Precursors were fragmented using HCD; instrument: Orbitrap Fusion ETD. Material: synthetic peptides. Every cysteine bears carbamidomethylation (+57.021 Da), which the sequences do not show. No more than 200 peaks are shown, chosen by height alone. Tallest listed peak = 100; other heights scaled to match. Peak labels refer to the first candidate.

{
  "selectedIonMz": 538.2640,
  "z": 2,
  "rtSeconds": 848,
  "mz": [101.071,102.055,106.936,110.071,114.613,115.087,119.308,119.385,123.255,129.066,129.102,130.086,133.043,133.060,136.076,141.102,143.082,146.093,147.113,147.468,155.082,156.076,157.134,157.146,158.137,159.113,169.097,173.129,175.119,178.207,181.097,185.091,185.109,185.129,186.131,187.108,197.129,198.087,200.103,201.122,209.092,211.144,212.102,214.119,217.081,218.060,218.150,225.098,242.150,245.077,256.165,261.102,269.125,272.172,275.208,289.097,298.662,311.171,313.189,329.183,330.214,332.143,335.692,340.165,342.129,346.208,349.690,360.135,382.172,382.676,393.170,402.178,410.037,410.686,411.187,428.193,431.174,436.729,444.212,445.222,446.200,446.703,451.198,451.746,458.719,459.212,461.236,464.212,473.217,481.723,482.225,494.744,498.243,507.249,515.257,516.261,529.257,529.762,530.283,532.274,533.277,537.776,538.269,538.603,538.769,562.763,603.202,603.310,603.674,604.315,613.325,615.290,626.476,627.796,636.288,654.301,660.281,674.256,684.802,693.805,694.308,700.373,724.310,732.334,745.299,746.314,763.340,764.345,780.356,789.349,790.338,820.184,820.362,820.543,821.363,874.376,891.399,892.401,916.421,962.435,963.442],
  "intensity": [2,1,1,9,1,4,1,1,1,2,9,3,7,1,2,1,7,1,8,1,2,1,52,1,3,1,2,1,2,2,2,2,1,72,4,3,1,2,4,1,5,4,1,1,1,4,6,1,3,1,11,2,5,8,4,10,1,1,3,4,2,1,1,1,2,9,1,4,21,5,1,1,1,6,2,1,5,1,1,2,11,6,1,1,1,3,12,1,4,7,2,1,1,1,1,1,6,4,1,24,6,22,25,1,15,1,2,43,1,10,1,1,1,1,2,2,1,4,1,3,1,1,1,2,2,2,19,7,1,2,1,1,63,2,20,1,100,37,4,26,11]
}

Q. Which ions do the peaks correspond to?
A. 101.07 (imm. Q) | 115.09 (internal-AA-CO) | 129.07 (internal-AG) | 129.10 (y1-H2O) | 130.09 (y1-NH3) | 133.04 (imm. C(cam)) | 143.08 (internal-AA) | 147.11 (y1) | 157.13 (a2) | 158.14 (a2 iso1) | 185.13 (b2) | 186.13 (b2 iso1) | 200.10 (internal-QA) | 201.12 (y2-NH3) | 218.06 (internal-GC) | 218.15 (y2) | 256.17 (b3) | 289.10 (internal-AGC) | 313.19 (b4) | 329.18 (y3-NH3) | 346.21 (y3) | 360.14 (internal-AAGC) | 382.17 (y7++) | 382.68 (y7++ iso1) | 410.69 (y8++) | 411.19 (y8++ iso1) | 444.21 (y4-NH3) | 445.22 (a5) | 446.20 (y9++) | 446.70 (y9++ iso1) | 461.24 (y4) | 473.22 (b5) | 481.72 (y10++) | 482.23 (y10++ iso1) | 529.26 (prec-H2O++) | 529.76 (prec-H2O++ iso1) | 532.27 (y5) | 533.28 (y5 iso1) | 538.27 (prec++) | 538.77 (prec++ iso1) | 603.31 (y6) | 604.32 (y6 iso1) | 615.29 (b7) | 746.31 (y7-NH3) | 763.34 (y7) | 764.35 (y7 iso1) | 820.36 (y8) | 821.36 (y8 iso1) | 874.38 (y9-NH3) | 891.40 (y9) | 892.40 (y9 iso1) | 962.44 (y10) | 963.44 (y10 iso1)

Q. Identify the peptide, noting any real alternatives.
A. LAAGCAADQAK
Est. probability: 0.99